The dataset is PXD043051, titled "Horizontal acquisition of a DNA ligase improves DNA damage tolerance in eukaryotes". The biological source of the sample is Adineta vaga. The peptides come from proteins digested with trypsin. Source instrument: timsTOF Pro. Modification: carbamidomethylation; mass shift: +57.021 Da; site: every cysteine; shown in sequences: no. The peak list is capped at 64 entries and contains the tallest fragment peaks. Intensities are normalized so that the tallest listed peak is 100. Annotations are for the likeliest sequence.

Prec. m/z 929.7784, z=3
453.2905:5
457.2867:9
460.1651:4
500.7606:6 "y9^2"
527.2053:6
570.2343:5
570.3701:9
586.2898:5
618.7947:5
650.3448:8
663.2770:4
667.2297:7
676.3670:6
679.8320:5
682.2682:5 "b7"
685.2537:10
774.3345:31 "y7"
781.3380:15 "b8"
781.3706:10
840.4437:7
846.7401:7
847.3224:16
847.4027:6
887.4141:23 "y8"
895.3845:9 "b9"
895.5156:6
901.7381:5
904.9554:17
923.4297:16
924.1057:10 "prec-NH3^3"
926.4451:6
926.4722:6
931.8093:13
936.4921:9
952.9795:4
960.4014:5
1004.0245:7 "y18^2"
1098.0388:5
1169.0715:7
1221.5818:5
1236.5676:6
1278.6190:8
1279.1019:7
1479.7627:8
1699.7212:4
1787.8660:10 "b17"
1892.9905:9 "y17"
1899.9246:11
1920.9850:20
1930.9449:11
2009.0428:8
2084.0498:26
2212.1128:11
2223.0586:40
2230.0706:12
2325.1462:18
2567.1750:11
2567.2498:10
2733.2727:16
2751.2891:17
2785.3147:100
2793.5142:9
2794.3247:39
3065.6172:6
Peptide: MAYMAGGVNPQIQQALNLLGCNGPNR
Assignment confidence: uncertain
Next best: none found